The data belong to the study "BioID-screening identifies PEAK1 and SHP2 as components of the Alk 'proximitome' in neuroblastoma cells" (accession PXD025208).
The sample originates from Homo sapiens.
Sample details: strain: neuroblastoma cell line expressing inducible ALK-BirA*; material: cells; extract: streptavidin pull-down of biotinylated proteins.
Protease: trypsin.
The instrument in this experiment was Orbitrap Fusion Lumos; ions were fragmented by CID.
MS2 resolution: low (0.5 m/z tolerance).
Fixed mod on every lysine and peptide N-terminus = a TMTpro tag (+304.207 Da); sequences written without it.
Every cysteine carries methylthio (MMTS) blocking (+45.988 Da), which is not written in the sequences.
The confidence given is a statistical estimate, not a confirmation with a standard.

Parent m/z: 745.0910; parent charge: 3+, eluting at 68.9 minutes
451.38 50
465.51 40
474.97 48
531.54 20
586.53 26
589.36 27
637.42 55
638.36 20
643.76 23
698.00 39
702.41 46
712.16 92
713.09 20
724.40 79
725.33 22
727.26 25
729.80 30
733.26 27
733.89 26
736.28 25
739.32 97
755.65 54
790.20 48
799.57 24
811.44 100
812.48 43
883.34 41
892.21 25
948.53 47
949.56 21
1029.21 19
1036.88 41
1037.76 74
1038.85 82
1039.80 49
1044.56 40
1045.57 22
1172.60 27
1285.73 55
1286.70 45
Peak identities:
| m/z | ion |
|---|---|
| 451.38 | y1+ |
| 637.42 | y2+ |
| 724.40 | y3+ |
| 811.44 | y4+ |
| 948.53 | y5+ |
| 474.97 | y5++ |
| 531.54 | y6++ |
| 589.36 | b3+ |
| 702.41 | b4+ |
| 1044.56 | b7+ |
| 1172.60 | b8+ |
| 1285.73 | b9+ |
| 712.16 | b10++ |
| 755.65 | b11++ |
| 892.21 | b13++ |
| 586.53 | y7-H2O++ or b8++ |
| 643.76 | b9++ or y8-H2O++ |
| 739.32 | prec-H2O+++ |
| 638.36 | y2+ isotope |
| 725.33 | y3+ isotope |
| 812.48 | y4+ isotope |
| 949.56 | y5+ isotope |
| 1045.57 | b7+ isotope |
| 1286.70 | b9+ isotope |
Putative peptide: GQVINLDQLHSSWK
Assignment confidence: very strong, 99%
Theoretical neutral mass: 2232.2512 Da; Intensity explained: 64%; Protein: Protein FAM91A1 (FAM91A1, Q658Y4); Residues: 299-312; Organism: Homo sapiens; Residues whose order the peaks leave open: G1-V3, N5-D7